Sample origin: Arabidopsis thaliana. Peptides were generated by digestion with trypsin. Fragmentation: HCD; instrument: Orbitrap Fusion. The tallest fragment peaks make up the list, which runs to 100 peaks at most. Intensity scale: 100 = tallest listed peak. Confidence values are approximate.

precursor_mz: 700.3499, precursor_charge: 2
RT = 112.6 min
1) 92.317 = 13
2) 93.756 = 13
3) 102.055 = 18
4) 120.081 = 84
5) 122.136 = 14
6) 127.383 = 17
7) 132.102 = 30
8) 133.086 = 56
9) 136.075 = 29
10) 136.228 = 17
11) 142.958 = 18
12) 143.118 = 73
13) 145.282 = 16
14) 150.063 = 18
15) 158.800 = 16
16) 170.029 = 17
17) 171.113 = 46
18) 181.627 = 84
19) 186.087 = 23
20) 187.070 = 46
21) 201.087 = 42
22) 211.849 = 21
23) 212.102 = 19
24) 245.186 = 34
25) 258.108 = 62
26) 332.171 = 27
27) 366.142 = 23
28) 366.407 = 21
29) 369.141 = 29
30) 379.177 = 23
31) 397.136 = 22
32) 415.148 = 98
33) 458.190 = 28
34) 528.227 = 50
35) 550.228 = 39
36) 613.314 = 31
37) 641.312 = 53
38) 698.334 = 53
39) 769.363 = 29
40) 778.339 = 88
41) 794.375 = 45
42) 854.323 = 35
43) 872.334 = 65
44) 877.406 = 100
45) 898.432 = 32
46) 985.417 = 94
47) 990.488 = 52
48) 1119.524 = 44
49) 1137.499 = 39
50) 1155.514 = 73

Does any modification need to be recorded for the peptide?
No, nothing to report.

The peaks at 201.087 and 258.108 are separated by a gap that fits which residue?
A residue mass of 57.021, that of glycine (G), matches the observed gap of 57.021.

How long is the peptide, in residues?
Its length is 14 residues.

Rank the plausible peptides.
EAGEAPSDDLLGIL, 99%

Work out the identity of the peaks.
* 102.055 = a(1)
* 132.102 = y(1)
* 201.087 = b(2)
* 245.186 = y(2)
* 258.108 = b(3)
* 369.141 = b(4)-H2O
* 415.148 = internal PSDD
* 458.190 = b(5)
* 528.227 = internal PSDDL
* 641.312 = internal PSDDLL
* 854.323 = b(9)-H2O
* 872.334 = b(9)
* 985.417 = b(10)
* 1137.499 = b(12)-H2O
* 1155.514 = b(12)